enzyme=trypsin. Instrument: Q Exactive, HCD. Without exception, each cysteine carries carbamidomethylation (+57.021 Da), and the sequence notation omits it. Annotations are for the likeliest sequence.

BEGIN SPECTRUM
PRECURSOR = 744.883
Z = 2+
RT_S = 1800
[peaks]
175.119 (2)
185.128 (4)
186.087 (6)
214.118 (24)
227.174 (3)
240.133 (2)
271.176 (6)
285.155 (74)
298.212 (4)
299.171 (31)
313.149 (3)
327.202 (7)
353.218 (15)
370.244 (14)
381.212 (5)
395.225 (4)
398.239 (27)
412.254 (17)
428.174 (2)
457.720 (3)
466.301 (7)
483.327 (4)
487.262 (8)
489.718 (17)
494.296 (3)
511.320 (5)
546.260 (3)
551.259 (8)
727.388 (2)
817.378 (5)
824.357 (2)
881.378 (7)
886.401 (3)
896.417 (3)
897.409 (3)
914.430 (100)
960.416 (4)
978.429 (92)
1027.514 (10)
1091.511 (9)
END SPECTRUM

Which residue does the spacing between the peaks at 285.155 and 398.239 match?
The residue mass of leucine or isoleucine (L/I) is 113.084, which matches the gap of 113.084.

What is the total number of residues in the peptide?
It contains 15 residues.

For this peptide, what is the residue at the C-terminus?
Residue: arginine (R).

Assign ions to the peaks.
y1+ (175.119); internal AL (185.128); internal NA (186.087); b2+ (214.118); internal LL (227.174); b3+ (285.155); internal ALL (298.212); internal NAL (299.171); internal PGGT (313.149); a4+ (370.244); b4-NH3+ (381.212); b4+ (398.239); internal NALL (412.254); internal PGGTD (428.174); y10-CH4SO++ (457.720); a5+ (483.327); y5-CH4SO+ (487.262); y10++ (489.718); b5-NH3+ (494.296); b5+ (511.320); y11++ (546.260); y5+ (551.259); y9-CH4SO+ (817.378); y8+ (824.357); y9+ (881.378); y10-CH4SO+ (914.430); y10-H2O+ (960.416); y10+ (978.429); y11-CH4SO+ (1027.514); y11+ (1091.511)

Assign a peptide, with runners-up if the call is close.
VNALLPGGTDTAM(ox)GR, fairly high, 90%

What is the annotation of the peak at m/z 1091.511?
That's y11+ at m/z 1091.511, in other words the last 11 residues (LPGGTDTAMGR), charge 1+.